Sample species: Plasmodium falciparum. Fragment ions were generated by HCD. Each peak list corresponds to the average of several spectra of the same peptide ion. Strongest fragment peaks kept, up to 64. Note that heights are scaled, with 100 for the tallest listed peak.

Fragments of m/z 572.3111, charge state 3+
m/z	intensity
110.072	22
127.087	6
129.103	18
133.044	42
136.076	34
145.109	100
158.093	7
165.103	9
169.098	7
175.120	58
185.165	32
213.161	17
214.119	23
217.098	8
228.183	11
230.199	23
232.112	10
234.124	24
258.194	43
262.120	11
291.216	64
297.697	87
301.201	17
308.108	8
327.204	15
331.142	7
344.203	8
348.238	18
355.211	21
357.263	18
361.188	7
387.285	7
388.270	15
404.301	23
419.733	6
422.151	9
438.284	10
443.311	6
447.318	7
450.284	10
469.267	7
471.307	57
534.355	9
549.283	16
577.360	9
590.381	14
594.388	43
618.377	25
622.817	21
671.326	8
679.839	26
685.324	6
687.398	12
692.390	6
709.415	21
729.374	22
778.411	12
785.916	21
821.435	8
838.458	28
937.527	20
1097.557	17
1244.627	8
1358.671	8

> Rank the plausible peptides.
[iTRAQ4plex]-LVNFC[Carbamidomethyl]VEDFK[iTRAQ4plex]R (very strong, 99%)

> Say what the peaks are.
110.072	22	none
127.087	6	none
129.103	18	none
133.044	42	imm. C(cam)
136.076	34	none
145.109	100	tag ion
158.093	7	y1-17
165.103	9	none
169.098	7	none
175.120	58	y1
185.165	32	none
213.161	17	none
214.119	23	VN internal
217.098	8	none
228.183	11	none
230.199	23	a1
232.112	10	none
234.124	24	NF-28 internal
258.194	43	b1
262.120	11	NF internal
291.216	64	none
297.697	87	y3^2
301.201	17	none
308.108	8	FC[Carbamidomethyl] internal
327.204	15	none
331.142	7	none
344.203	8	none
348.238	18	none
355.211	21	y4^2
357.263	18	b2
361.188	7	VNF internal
387.285	7	none
388.270	15	none
404.301	23	none
419.733	6	y5^2
422.151	9	NFC[Carbamidomethyl] internal
438.284	10	none
443.311	6	a3
447.318	7	y2
450.284	10	none
469.267	7	y6^2
471.307	57	b3
534.355	9	none
549.283	16	y7^2
577.360	9	y3-17
590.381	14	a4
594.388	43	y3
618.377	25	b4
622.817	21	y8^2
671.326	8	y9-17^2
679.839	26	y9^2
685.324	6	none
687.398	12	none
692.390	6	y4-17
709.415	21	y4
729.374	22	y10^2
778.411	12	b5
785.916	21	none
821.435	8	y5-17
838.458	28	y5
937.527	20	y6
1097.557	17	y7
1244.627	8	y8
1358.671	8	y9

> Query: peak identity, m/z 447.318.
The peak at m/z 447.318 comes from y2, that is, the last 2 residues (KR), charge 1+.